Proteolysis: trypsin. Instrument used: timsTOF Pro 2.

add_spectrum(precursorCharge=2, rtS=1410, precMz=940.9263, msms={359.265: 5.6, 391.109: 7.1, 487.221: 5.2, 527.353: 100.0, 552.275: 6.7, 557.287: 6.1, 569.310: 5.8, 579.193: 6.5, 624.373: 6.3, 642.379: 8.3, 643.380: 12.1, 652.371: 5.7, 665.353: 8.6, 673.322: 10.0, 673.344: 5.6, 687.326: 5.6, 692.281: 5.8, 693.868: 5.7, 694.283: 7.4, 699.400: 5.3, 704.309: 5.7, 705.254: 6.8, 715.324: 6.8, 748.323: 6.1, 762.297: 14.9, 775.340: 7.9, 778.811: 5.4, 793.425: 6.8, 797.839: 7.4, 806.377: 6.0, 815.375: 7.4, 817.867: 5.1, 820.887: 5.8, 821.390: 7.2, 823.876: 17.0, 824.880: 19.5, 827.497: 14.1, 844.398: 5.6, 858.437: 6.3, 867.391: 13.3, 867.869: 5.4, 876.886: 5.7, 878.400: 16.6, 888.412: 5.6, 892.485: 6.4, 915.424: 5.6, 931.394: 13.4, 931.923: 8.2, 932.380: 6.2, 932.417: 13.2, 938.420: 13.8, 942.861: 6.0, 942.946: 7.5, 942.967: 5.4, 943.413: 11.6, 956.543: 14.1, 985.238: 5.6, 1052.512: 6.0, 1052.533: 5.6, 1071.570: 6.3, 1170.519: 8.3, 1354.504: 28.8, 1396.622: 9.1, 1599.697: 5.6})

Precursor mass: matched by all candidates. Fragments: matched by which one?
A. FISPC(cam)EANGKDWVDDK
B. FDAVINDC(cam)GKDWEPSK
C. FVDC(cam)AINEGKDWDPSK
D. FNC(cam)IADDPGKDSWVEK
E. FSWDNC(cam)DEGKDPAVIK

Selected: E, FSWDNC(cam)DEGKDPAVIK.

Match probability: 99%
Identified fragments: y3 359.27 | y5 527.35 | y6 642.38 | y8 827.50 | y9 956.54 | y10 1071.57 | y12^2+ 673.32 | y14^2+ 823.88 | y15^2+ 867.39 | b11 1354.50 | b15^2+ 867.87 | y6-H2O 624.37 | y14-NH3^2+ 815.38 | prec-H2O^2+ 931.92 | prec-NH3^2+ 932.42